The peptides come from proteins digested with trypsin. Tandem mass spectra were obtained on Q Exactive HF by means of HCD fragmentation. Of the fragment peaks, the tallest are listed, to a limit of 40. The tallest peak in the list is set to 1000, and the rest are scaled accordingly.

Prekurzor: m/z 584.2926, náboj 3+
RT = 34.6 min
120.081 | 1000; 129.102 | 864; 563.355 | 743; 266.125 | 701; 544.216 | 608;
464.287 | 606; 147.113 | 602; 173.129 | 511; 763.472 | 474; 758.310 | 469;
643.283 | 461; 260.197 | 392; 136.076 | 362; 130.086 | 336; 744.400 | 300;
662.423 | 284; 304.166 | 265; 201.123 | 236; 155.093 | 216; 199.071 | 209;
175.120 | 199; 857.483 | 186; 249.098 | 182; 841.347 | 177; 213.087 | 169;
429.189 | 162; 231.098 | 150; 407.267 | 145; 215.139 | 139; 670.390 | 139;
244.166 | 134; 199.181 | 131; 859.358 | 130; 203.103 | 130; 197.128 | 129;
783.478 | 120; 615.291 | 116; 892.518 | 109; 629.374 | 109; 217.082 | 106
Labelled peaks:
- imm. F, 120.08
- y1-H2O, 129.10
- y1-NH3, 130.09
- imm. Y, 136.08
- y1, 147.11
- int(TV-CO), 173.13
- int(DT-H2O), 199.07
- int(TV), 201.12
- int(TE-CO), 203.10
- int(TE-H2O), 213.09
- int(DT), 217.08
- int(TE), 231.10
- b2-NH3, 249.10
- y2, 260.20
- b2, 266.13
- int(VGF), 304.17
- y3, 407.27
- b3, 429.19
- y4, 464.29
- b4, 544.22
- y5, 563.36
- a5, 615.29
- b5, 643.28
- y6, 662.42
- b6, 758.31
- y7, 763.47
- b7-H2O, 841.35
- b7, 859.36
- y8, 892.52
Candidate: HQYDVDTETVVGFLK
Conf.: firm, 99%
Alternatives: none close
Intensity explained: 86%; Bond coverage: 13 of 14; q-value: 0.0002; Measured neutral mass: 1749.856 Da; Order not shown by the fragments: H1-Q2